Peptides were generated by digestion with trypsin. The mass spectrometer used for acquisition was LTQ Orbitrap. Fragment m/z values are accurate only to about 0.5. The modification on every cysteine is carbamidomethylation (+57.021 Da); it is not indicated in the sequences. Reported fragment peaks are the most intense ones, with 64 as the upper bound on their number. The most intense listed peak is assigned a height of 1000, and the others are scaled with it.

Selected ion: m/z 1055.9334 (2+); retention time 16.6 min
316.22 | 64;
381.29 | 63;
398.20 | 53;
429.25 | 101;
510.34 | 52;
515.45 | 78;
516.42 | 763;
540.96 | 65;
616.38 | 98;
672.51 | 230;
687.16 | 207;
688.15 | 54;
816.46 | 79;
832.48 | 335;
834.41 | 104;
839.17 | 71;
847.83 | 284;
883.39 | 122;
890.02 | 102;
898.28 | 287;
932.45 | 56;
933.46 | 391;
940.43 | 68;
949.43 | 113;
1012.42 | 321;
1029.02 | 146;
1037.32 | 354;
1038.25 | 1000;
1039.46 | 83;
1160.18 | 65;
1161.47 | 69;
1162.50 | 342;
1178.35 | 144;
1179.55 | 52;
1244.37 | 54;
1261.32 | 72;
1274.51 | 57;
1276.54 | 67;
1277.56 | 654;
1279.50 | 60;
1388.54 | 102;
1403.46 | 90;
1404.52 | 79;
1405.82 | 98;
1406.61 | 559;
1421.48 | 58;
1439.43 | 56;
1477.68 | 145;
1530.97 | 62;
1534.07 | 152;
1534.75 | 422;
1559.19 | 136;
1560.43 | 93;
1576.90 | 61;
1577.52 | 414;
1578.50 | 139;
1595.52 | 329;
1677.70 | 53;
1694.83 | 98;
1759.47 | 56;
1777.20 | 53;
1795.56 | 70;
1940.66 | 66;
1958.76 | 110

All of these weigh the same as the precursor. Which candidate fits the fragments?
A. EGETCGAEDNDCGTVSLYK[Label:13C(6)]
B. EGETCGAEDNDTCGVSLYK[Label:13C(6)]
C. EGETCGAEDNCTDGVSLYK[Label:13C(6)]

B; EGETCGAEDNDTCGVSLYK[Label:13C(6)]. How many b and y ions does each candidate match? 18 for A, 22 for B and 18 for C.

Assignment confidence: 99%
Fragment ions:
  429.25 y(3)+
  516.42 y(4)+
  616.38 b(6)-H2O+
  672.51 y(6)+
  687.16 b(7)-H2O+
  688.15 b(7)-H2O+ iso1
  816.46 b(8)-H2O+
  832.48 y(7)+
  834.41 b(8)+
  847.83 y(15)++
  898.28 y(16)++
  933.46 y(8)+
  949.43 b(9)+
  1161.47 b(11)-NH3+
  1162.50 y(10)+
  1178.35 b(11)+
  1261.32 b(12)-H2O+
  1277.56 y(11)+
  1279.50 b(12)+
  1388.54 y(12)-H2O+
  1406.61 y(12)+
  1421.48 b(13)-H2O+
  1439.43 b(13)+
  1477.68 y(13)+
  1534.75 y(14)+
  1577.52 b(15)-H2O+
  1578.50 b(15)-H2O+ iso1
  1595.52 b(15)+
  1677.70 y(15)-NH3+
  1694.83 y(15)+
  1795.56 b(17)+
  1940.66 b(18)-H2O+
  1958.76 b(18)+